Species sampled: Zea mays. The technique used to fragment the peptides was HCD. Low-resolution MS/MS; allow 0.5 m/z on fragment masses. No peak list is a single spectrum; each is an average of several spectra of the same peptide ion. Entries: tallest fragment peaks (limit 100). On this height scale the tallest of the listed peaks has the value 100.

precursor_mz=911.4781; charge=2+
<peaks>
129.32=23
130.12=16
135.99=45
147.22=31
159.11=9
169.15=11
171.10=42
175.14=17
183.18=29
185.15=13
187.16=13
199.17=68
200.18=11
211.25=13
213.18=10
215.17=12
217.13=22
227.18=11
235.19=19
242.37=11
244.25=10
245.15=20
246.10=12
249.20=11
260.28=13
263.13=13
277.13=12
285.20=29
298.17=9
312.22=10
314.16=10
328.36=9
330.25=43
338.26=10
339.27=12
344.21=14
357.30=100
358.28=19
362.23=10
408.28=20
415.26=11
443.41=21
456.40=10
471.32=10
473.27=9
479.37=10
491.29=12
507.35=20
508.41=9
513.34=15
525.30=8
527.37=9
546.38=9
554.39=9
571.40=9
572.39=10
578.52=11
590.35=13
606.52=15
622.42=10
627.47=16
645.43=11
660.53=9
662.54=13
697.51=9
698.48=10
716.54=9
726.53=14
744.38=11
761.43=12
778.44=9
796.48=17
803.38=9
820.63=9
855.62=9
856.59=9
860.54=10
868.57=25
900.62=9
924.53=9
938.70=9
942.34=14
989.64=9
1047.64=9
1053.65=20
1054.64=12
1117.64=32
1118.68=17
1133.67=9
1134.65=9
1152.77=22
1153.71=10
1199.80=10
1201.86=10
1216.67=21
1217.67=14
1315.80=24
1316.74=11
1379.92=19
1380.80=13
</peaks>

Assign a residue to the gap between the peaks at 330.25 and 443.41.
The gap comes to 113.16. The residue that fits is leucine or isoleucine (L/I), residue mass 113.08.

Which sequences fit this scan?
VVMLYVDM[Oxidation]EVNGVPLK
Confidence in the match: very strong

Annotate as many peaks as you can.
y3 = 357.30, b2 = 199.17, immonium Y = 135.99, b3 = 330.25, a2 = 171.10, y10 = 1117.64, y1 = 147.22, y11 = 1216.67, b4 = 443.41, y3 iso1 = 358.28, y10 iso1 = 1118.68, y6 = 627.47, y5 = 513.34, b5 = 606.52, y7 = 726.53, y11 iso1 = 1217.67, y2 = 260.28, y3-H2O = 339.27, a4 = 415.26, y4 = 456.40, b3-H2O = 312.22, y8 = 855.62, b7 = 820.63

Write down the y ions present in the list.
y1, y2, y3, y4, y5, y6, y7, y8, y10 and y11.

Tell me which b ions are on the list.
b2, b3, b4, b5 and b7.

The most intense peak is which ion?
The identity of the m/z 357.30 peak is y3: the last 3 residues (PLK), charge 1+.